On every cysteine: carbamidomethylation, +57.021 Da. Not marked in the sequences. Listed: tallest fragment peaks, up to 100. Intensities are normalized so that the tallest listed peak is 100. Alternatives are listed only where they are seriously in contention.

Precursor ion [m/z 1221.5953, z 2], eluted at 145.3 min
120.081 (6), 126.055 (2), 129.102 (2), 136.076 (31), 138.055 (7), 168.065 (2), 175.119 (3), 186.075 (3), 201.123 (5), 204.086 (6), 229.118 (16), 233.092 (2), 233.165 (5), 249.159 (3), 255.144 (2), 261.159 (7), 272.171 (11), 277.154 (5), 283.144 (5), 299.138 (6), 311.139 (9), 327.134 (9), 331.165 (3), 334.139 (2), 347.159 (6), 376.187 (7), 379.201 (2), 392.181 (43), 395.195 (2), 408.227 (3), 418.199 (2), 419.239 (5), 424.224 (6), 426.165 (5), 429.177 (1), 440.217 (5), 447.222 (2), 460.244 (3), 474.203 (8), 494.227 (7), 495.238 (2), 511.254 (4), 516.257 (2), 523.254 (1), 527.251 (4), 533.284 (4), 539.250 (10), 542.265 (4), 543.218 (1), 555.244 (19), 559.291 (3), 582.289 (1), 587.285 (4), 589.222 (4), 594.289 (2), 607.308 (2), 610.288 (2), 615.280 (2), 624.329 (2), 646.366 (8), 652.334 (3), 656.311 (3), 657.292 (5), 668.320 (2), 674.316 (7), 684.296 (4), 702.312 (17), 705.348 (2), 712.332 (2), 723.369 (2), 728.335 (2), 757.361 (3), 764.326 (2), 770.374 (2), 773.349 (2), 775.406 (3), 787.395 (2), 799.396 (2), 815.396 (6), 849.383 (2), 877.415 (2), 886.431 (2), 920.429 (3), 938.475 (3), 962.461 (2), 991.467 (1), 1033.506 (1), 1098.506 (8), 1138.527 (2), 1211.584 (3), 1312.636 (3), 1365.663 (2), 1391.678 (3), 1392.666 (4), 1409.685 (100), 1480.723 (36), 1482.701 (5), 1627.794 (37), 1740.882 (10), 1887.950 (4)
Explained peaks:
mz,ion
175.12,y1 +R
272.17,y2 +P
419.24,y3 +F
533.28,y4 +N
646.37,y5 +L
775.41,y6 +E
938.48,y7 +Y
1098.51,y8 +C
1211.58,y9 +L
1312.64,y10 +T
1409.69,y11 +P
705.35,y11^2
1480.72,y12 +A
1627.79,y13 +F
1740.88,y14 +I
1887.95,y15 +F
229.12,b2 +DL
392.18,b3 +Y
555.24,b4 +Y
702.31,b5 +F
815.40,b6 +I
962.46,b7 +F
1033.51,b8 +A
255.14,y2-NH3
516.26,y4-NH3
1391.68,y11-H2O
1392.67,y11-NH3
684.30,b5-H2O
201.12,a2
527.25,a4
674.32,a5
233.17,internal-FI-CO
249.16,internal-LY-CO
261.16,internal-FI
277.15,internal-LY
283.14,internal-YF-CO
299.14,internal-YY-CO
311.14,internal-YF
327.13,internal-YY
408.23,internal-FIF
424.22,internal-YFI
440.22,internal-LYY
474.20,internal-YYF
587.29,internal-LYYF
764.33,internal-PTLCYE
120.08,imm. F
136.08,imm. Y
Sequences that fit:
#1 DLYYFIFAPTLCYELNFPR (99%)
PTMs: only the fixed ones; Molecular formula: C119H164N24O30S; Cleavages seen: 17 of 18; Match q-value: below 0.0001; Neutral mass: 2441.176 Da

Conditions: Species: Mus musculus. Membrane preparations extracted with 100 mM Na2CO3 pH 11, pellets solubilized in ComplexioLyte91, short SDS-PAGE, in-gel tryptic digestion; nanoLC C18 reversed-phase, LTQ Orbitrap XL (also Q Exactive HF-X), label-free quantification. Recorded for this sample: genotype: wild type; material: intestine; extract: integral membrane fraction (carbonate-extracted); time: adult. The proteins underwent trypsin digestion.